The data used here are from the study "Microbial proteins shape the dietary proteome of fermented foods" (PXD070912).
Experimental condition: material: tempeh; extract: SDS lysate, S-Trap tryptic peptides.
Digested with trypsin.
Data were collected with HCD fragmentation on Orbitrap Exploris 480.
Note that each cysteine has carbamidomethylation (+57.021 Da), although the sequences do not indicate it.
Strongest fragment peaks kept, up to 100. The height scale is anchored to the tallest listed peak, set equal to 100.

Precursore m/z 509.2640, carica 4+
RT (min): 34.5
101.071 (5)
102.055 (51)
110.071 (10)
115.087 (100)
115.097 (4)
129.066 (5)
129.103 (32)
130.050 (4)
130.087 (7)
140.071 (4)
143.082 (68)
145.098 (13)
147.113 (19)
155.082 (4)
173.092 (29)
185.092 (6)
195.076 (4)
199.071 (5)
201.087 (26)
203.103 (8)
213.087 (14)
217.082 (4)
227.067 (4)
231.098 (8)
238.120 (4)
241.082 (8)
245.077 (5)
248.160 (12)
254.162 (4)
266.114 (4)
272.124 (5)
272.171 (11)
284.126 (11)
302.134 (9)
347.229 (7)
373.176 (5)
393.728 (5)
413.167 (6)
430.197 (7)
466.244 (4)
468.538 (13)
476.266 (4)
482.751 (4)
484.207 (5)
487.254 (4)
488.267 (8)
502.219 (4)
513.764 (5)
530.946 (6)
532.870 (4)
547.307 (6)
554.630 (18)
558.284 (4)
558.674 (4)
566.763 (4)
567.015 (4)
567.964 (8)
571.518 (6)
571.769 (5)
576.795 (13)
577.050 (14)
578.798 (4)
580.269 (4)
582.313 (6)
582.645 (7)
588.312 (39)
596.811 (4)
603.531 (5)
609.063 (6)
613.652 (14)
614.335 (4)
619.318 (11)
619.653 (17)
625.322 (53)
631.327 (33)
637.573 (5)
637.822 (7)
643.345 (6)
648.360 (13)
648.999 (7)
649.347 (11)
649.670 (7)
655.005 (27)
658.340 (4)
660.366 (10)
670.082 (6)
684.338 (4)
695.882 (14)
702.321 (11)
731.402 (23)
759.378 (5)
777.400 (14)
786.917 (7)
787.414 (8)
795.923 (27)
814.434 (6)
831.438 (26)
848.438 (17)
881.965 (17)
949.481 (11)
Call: AAETAEAAKNKTAETAEVTK [confident, 99%]
Mods: none | Calculated monoisotopic mass: 2033.0277 Da | Precursor error: -0.4 ppm | Share of listed intensity explained: 63% | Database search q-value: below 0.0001 | Neutral mass: 2033.027 Da | Order not fixed by the main ion series: K9-K11, A16-E17
Fragment ions:
- 102.055: imm(E)
- 115.087: a2
- 129.103: y1-H2O
- 130.087: y1-NH3
- 143.082: b2
- 145.098: TA-CO internal
- 147.113: y1
- 155.082: TA-H2O internal
- 173.092: TA internal
- 201.087: AE internal
- 203.103: ET-CO internal
- 213.087: ET-H2O internal
- 231.098: ET internal
- 248.160: y2
- 272.124: b3
- 284.126: AET-H2O internal
- 302.134: AET internal
- 347.229: y3
- 373.176: b4
- 466.244: y9-H2O++
- 530.946: y15+++
- 547.307: y5
- 554.630: y16+++
- 588.312: y17+++
- 631.327: y18+++
- 648.360: y6
- 655.005: y19+++
- 660.366: y12++
- 695.882: y13++
- 731.402: y14++
- 777.400: y7
- 786.917: y15-H2O++
- 787.414: y15-NH3++
- 795.923: y15++
- 831.438: y16++
- 848.438: y8
- 881.965: y17++
- 949.481: y9